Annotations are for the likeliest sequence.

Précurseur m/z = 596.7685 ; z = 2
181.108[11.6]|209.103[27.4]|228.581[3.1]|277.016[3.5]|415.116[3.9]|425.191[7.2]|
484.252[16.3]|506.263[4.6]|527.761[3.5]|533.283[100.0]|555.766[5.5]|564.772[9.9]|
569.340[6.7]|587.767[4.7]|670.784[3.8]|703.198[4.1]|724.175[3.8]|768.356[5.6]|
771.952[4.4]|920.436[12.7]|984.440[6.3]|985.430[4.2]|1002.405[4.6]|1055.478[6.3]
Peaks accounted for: 181.108 = a2, 209.103 = b2, 425.191 = y3, 564.772 = precursor-CH4SO^2, 587.767 = precursor-H2O^2, 768.356 = b7, 920.436 = y8-CH4SO, 984.440 = y8, 1055.478 = y9
ID: HATETLDM(+15.99)MK
Match confidence: 50%
Also possible: HATETLDMM(+15.99)K (40%)
Too few site-determining ions to place the modification firmly.
Precursor neutral mass: 1191.522 Da

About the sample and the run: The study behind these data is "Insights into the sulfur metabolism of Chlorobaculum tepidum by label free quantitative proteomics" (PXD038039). Material from Chlorobaculum tepidum TLS was analysed. Conditions of this sample: material: whole cell lysate; time: 40 hours post incubation. Proteins were proteolysed with trypsin. Ion dissociation was performed by HCD.